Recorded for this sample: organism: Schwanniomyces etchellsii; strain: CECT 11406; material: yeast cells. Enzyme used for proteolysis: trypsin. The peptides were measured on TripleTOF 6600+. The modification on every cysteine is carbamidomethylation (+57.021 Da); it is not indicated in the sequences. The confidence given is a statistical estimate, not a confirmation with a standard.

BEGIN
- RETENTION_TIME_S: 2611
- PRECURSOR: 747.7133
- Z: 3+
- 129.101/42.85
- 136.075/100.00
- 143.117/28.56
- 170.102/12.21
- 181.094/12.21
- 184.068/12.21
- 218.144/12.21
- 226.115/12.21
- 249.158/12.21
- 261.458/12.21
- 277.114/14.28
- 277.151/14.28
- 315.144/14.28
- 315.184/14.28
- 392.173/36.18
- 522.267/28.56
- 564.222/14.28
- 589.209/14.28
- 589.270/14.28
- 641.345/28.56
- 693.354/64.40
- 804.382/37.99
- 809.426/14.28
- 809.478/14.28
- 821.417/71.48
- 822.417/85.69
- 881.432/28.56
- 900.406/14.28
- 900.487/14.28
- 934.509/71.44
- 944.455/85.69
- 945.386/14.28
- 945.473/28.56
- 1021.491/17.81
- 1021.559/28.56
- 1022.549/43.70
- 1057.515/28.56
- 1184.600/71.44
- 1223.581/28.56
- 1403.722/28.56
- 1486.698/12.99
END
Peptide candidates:
  FKNYLDYLYSLQELFER (0.90)
Molecular formula: C107H153N23O30
Precursor error: +1.2 ppm
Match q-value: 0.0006
Observed mass: 2240.118 Da
Residues the ladder does not order: F1-Y7, Y9-S10, E13-L14, F15-R17
Assigned peaks: imm. Y at 136.075, y3++ at 226.115, y5 at 693.354, y6-NH3 at 804.382, y6 at 821.417, y7 at 934.509, b7 at 944.455, b8 at 1057.515, y9 at 1184.600